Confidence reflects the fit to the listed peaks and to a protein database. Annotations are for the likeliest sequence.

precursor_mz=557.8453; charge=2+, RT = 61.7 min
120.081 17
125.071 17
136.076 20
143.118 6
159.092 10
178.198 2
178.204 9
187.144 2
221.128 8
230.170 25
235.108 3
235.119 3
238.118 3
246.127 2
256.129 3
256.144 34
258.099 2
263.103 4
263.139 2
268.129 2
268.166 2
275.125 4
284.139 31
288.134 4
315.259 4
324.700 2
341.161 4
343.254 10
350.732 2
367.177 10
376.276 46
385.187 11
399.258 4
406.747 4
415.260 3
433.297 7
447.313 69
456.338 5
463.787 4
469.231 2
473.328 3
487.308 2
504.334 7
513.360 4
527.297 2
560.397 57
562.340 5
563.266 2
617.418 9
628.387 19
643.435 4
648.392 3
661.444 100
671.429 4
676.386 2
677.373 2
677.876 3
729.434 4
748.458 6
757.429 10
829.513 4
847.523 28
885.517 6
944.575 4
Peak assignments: {"376.276": "y1 +K(+229.16)", "447.313": "y2 +A", "560.397": "y3 +L", "661.444": "y4 +T", "847.523": "y5 +W", "944.575": "y6 +P", "268.166": "b3 +GLP", "643.435": "y4-H2O", "829.513": "y5-H2O", "415.260": "y5-H2O++", "463.787": "y6-H2O++", "143.118": "a2", "256.144": "int(PW-CO)", "284.139": "int(PW)", "288.134": "int(WT)", "367.177": "int(PWT-H2O)", "385.187": "int(PWT)", "159.092": "immonium W", "230.170": "whole tag"}
Sequence: GLPWTLAK(+229.16) - 0.99
Molecular formula: C51[13C]4H88N11[15N]O12; Theoretical neutral mass: 1113.6749 Da; Precursor mass error: +1.0 ppm; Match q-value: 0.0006; Order not shown by the fragments: G1-L2

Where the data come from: Source organism: Mus musculus. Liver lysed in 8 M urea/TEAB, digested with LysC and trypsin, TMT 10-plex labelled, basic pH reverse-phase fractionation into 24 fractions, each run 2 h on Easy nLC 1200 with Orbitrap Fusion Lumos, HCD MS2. Sample details: run type: fraction series; material: liver; genotype: Hlcs floxed; time: 24 h fasted; tmt mix: eGFP-injected control and iCre-injected Hlcs liver knockout; fraction: 9. Digested with trypsin. Spectra were acquired by HCD fragmentation; the instrument was Orbitrap Fusion Lumos.